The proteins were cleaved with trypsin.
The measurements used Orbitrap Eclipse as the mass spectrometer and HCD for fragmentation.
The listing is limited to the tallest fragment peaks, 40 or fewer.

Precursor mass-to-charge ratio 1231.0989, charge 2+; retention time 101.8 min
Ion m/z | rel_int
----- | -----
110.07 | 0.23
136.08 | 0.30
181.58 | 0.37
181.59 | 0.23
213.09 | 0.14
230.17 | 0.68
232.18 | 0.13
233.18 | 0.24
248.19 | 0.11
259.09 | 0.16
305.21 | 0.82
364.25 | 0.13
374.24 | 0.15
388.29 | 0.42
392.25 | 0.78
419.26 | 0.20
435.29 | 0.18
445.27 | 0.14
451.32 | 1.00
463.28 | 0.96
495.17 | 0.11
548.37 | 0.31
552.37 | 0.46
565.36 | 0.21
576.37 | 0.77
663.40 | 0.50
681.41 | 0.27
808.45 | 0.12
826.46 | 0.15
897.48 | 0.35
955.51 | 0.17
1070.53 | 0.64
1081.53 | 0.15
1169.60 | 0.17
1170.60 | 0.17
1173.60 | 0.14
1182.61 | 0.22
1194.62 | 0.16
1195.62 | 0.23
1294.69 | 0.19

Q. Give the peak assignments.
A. y1 at 451.32, b2 at 463.28, cleaved tag at 305.21, b1 at 392.25, b3 at 576.37, b7 at 1070.53, b4 at 663.40, y2 at 552.37, y5 at 897.48, a3 at 548.37, Imm-Y at 136.08, y3 at 681.41, y8-H3PO4 isotope at 1195.62, a2 at 435.29, b8 isotope at 1170.60, b8 at 1169.60, b6 at 955.51, y8-H3PO4 at 1194.62, internal-EE at 259.09, b5 at 826.46, y7-H3PO4 at 1081.53, b2-H2O at 445.27, a1 at 364.25, b5-H2O at 808.45, internal-SYED at 495.17

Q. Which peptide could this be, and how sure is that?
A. {"(+304.21)-SAISYEDVLS(+79.97)DSEETK(+304.21)": "probable"}

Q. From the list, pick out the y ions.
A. y1, y2, y3 and y5.

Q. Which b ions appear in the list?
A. b1, b2, b3, b4, b5, b6, b7 and b8.

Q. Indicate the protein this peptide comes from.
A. Uncharacterized protein (PF3D7_1315500, Q8IEF9), residues 84 to 99.

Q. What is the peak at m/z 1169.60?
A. mz=1169.60; ion=b8; description=the first 8 residues (SAISYEDV), charge 1+